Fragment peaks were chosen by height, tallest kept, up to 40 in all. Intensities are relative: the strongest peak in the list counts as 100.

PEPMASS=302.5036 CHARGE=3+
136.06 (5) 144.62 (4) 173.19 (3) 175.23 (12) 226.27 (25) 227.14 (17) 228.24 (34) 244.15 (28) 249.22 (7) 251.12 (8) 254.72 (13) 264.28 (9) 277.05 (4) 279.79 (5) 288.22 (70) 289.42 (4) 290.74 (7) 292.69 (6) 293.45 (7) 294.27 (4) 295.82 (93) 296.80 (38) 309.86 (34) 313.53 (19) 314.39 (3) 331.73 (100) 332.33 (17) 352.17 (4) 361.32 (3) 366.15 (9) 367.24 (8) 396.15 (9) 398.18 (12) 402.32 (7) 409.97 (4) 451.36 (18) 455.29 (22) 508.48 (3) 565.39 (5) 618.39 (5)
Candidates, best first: {"SRPGGYIR": "99%"}
Mods: none
Molecular formula: C39H64N14O11
Theoretical neutral mass: 904.4879 Da
Matched intensity: 59%
Bond coverage: 7 of 7
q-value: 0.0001
Measured neutral mass: 904.489 Da
Order taken from the database: none
What each peak is: 175.23 y1; 288.22 y2; 144.62 y2++; 451.36 y3; 254.72 y4++; 565.39 y5; 331.73 y6++; 409.97 y7++; 244.15 b2; 398.18 b4; 455.29 b5; 228.24 b5++; 618.39 b6; 309.86 b6++; 366.15 b7++; 226.27 y3++ or b2-H2O; 136.06 immonium Y

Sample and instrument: Species listed for the study: Bathymodiolus thermophilus and Bathymodiolus azoricus. The digest was prepared with trypsin. Fragment masses are of low resolution, good to about 0.5 m/z.